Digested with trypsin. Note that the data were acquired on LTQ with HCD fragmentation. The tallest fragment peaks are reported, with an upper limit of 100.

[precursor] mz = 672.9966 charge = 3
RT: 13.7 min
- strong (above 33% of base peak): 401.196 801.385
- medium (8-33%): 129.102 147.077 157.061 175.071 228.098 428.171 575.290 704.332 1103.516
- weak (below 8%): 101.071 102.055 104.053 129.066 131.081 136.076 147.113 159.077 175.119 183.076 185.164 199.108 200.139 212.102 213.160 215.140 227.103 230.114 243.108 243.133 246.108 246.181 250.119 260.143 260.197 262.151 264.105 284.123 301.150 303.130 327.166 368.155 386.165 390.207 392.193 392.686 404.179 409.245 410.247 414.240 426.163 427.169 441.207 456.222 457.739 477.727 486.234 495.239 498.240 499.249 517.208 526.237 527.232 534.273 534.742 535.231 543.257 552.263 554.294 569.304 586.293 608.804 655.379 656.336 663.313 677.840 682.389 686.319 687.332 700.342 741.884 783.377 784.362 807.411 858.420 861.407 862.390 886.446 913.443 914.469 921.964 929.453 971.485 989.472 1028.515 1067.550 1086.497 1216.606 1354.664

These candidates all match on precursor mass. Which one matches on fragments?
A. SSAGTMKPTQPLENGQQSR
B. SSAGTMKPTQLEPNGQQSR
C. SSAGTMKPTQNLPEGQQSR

Option: C; peptide: SSAGTMKPTQNLPEGQQSR.

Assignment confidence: 99%
Assigned peaks:
y7	801.385
y7^2	401.196
y5	575.290
b3-18	228.098
b2	175.071
a2	147.077
y6	704.332
b2-18	157.061
b11	1103.516
int(TQ)	230.114
b11^2	552.263
int(PT)	199.108
int(AG)	129.066
int(PTQN)	441.207
b11-18^2	543.257
y7-17	784.362
y1	175.119
b10	989.472
int(PE)	227.103
b6-18	517.208
y12	1354.664
y8	914.469
b5-18	386.165
int(PTQNL)	554.294
int(MK)	260.143
y9	1028.515
y16^2	886.446
y7-18	783.377
immonium E	102.055
b12^2	608.804
b4	303.130
y17^2	921.964
immonium Q	101.071
y3	390.207
b5	404.179
y2	262.151
immonium M	104.053
y8^2	457.739
b12	1216.606
b7	663.313
y13^2	741.884
int(QN)	243.108
b3	246.108
b10^2	495.239
int(SA)	159.077
y12^2	677.840
y7-18^2	392.193
b9	861.407
b10-18^2	486.234
y17-17^2	913.443
int(PTQ)	327.166
int(PEG)	284.123
int(TQ-18)	212.102
y14^2	807.411
int(SA-28)	131.081
b11-17	1086.497
y7-17^2	392.686
y6-18	686.319